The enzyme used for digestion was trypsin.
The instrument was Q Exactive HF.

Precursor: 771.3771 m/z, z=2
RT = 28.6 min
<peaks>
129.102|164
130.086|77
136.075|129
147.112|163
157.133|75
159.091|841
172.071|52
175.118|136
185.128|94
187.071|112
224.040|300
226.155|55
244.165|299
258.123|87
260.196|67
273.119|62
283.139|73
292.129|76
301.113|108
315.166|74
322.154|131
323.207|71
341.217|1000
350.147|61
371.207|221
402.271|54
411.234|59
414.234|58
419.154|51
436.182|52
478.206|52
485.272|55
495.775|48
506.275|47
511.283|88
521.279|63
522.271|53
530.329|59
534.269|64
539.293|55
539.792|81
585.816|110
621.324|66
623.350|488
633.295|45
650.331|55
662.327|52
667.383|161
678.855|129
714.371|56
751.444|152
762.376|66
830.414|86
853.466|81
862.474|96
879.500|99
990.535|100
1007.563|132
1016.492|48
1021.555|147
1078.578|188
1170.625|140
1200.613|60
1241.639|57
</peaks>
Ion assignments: [(129.102, "y1-H2O"), (130.086, "y1-NH3"), (136.075, "Imm-Y"), (147.112, "y1"), (159.091, "Imm-W"), (172.071, "b3"), (260.196, "y2"), (273.119, "a4"), (301.113, "b4"), (402.271, "y4"), (511.283, "y9++"), (530.329, "y5"), (539.792, "y10++"), (621.324, "y11++"), (667.383, "y6"), (762.376, "precursor-H2O++"), (853.466, "y7"), (1021.555, "y9"), (1078.578, "y10"), (1241.639, "y11")]
Peptide: GGGEYGPAWHQAALK
Assignment confidence: almost certain
Elemental formula: C70H100N20O20
Monoisotopic mass: 1540.7423 Da
Explained intensity: 34%
Precursor neutral mass: 1540.740 Da
Apparently also in the isolation window: LSWFQQKPGQPPK (2+, m/z 770.92): y2 244.165, y3 341.217, b4 534.269, y6 623.350, b5 662.327, y7 751.444, y8 879.500, y9 1007.563, b10 1200.613